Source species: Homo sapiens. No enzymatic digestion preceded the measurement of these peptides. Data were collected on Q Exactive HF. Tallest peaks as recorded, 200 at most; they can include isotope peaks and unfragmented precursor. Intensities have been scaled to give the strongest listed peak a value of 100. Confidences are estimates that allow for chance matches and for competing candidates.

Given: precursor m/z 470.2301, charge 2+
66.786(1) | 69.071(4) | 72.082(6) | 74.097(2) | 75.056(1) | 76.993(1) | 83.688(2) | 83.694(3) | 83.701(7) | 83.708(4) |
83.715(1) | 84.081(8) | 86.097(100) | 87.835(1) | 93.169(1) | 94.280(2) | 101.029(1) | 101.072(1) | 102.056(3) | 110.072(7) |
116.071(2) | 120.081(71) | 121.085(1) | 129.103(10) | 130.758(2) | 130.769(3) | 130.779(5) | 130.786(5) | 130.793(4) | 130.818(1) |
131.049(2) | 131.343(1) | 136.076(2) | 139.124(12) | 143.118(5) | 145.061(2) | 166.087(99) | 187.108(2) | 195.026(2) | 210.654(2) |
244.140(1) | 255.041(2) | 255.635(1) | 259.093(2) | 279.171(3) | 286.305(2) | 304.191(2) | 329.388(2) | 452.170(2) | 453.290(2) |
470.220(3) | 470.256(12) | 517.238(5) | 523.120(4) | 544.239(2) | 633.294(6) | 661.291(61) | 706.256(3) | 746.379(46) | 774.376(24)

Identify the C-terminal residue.
Residue: phenylalanine (F).

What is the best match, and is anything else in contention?
SRGSESGIF, very likely

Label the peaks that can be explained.
86.097 immonium L/I, 166.087 y(1), 120.081 immonium F, 661.291 b(7), 746.379 a(8), 774.376 b(8), 633.294 a(7), 517.238 b(5), 102.056 immonium E, 279.171 y(2), 145.061 internal-GS, 244.140 b(2), 121.085 immonium F isotope

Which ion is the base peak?
m/z: 86.097 | Ion: immonium L/I | Description: the immonium ion of leucine or isoleucine

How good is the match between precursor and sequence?
The error is -0.1 ppm relative to the theoretical m/z of 470.2302.